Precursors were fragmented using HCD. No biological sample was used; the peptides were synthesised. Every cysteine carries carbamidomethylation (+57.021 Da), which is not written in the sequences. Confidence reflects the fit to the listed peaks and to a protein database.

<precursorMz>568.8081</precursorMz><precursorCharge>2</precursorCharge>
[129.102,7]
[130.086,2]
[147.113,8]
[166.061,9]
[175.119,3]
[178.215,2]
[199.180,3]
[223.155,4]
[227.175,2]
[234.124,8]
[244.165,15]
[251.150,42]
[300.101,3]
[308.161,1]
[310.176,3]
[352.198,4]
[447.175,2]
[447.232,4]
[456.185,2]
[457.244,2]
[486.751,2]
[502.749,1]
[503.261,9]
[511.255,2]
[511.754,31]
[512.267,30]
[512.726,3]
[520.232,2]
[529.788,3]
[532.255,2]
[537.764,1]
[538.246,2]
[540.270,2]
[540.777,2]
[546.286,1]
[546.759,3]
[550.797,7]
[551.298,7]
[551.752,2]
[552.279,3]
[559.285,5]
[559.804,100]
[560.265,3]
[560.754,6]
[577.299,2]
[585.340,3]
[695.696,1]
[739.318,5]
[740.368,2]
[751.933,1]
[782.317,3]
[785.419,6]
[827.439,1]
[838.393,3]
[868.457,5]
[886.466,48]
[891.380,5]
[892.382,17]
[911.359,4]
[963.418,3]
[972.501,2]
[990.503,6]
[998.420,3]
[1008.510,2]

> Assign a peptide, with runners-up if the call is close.
IHTAEKFYK
Chance of being right: 99%

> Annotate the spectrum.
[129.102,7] y1-H2O
[130.086,2] y1-NH3
[147.113,8] y1
[166.061,9] n/a
[175.119,3] n/a
[178.215,2] n/a
[199.180,3] n/a
[223.155,4] a2
[227.175,2] n/a
[234.124,8] n/a
[244.165,15] n/a
[251.150,42] b2
[300.101,3] n/a
[308.161,1] n/a
[310.176,3] y2
[352.198,4] b3
[447.175,2] n/a
[447.232,4] n/a
[456.185,2] n/a
[457.244,2] y3
[486.751,2] b8-H2O²⁺
[502.749,1] n/a
[503.261,9] y8-H2O²⁺
[511.255,2] n/a
[511.754,31] n/a
[512.267,30] y8²⁺
[512.726,3] n/a
[520.232,2] n/a
[529.788,3] n/a
[532.255,2] n/a
[537.764,1] n/a
[538.246,2] n/a
[540.270,2] n/a
[540.777,2] n/a
[546.286,1] n/a
[546.759,3] n/a
[550.797,7] n/a
[551.298,7] n/a
[551.752,2] n/a
[552.279,3] b5
[559.285,5] n/a
[559.804,100] prec-H2O²⁺
[560.265,3] n/a
[560.754,6] n/a
[577.299,2] n/a
[585.340,3] y4
[695.696,1] n/a
[739.318,5] n/a
[740.368,2] n/a
[751.933,1] n/a
[782.317,3] n/a
[785.419,6] y6
[827.439,1] b7
[838.393,3] n/a
[868.457,5] y7-H2O
[886.466,48] y7
[891.380,5] n/a
[892.382,17] n/a
[911.359,4] n/a
[963.418,3] n/a
[972.501,2] b8-H2O
[990.503,6] b8
[998.420,3] n/a
[1008.510,2] n/a

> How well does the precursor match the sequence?
The theoretical m/z is 568.8086, which gives an error of -0.8 ppm.

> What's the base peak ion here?
The peak at m/z 559.804 belongs to prec-H2O²⁺, i.e. the whole peptide after loss of water.